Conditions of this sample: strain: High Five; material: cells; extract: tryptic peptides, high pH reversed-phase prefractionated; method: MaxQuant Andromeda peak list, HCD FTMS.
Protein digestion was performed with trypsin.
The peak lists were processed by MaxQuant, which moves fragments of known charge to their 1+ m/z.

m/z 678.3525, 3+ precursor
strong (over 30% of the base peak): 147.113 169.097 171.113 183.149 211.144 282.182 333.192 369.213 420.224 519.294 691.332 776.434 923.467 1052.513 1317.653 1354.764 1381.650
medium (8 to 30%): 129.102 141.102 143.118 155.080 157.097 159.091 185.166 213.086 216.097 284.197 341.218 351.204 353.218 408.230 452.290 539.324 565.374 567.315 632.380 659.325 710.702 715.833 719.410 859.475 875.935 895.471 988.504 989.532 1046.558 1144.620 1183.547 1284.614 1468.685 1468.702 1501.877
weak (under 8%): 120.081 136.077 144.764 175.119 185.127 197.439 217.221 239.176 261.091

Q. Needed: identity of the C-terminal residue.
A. K = lysine.

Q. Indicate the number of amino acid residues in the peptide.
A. Its length is 19 residues.

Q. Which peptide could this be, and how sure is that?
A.
1. VALPALSPTMEM[Oxidation]GSIVSWK - 99%

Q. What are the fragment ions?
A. y1 (147.113), y2 (333.192), y3 (420.224), y4 (519.294), y5 (632.380), y6 (719.410), y7 (776.434), y8 (923.467), y9 (1052.513), y10 (1183.547), y11 (1284.614), y12 (1381.650), y12 2+ (691.332), y13 (1468.685), b2 (171.113), b3 (284.197), b5 (452.290), b6 (565.374), y1-H2O (129.102), y6-H2O 2+ (351.204), y8-CH4SO (859.475), y12-CH4SO (1317.653), a2 (143.118), internal-PA-CO (141.102), internal-PA (169.097), internal-LP-CO (183.149), internal-LP (211.144), internal-ME (261.091), internal-ALP (282.182), internal-ALPA (353.218), internal-PALS (369.213), internal-PALSPT (567.315), Imm-W (159.091)

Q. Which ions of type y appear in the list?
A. y1, y2, y3, y4, y5, y6, y7, y8, y9, y10, y11, y12 and y13.

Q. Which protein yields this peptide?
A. dihydrolipoyllysine-residue acetyltransferase (LOC113507738, A0A7E5X265, Trichoplusia ni), residues 72 to 90.